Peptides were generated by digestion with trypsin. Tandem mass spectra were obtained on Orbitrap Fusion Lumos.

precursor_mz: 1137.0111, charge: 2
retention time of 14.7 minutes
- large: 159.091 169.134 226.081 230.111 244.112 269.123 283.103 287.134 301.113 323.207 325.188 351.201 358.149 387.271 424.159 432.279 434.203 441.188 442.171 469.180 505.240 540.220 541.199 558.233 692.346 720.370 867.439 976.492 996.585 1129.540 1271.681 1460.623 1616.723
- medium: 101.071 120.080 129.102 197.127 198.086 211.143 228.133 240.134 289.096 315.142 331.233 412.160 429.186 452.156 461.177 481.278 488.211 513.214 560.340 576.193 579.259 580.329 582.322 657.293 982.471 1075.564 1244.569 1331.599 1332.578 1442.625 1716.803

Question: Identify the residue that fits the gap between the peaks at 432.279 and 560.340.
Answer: That is a gap of 128.061, so it matches glutamine (Q) (residue mass 128.059).

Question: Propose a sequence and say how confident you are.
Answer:
  ENGWAVGVESDFDFC(+57.02)QTAIK (0.99)

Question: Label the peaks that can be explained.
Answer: Imm-Q (101.071), Imm-F (120.080), y1-H2O (129.102), Imm-W (159.091), b2-H2O (226.081), int AVG (228.133), b3-H2O (283.103), b3 (301.113), int GWA (315.142), y3 (331.233), int NGW (358.149), int NGWA (429.186), y4 (432.279), b4-H2O (469.180), b5-H2O (540.220), b5-NH3 (541.199), b5 (558.233), y5 (560.340), b6 (657.293), y6 (720.370), y7 (867.439), y8 (982.471), y9 (1129.540), y10 (1244.569), y11 (1331.599), y12-H2O (1442.625), y12 (1460.623), y14 (1616.723)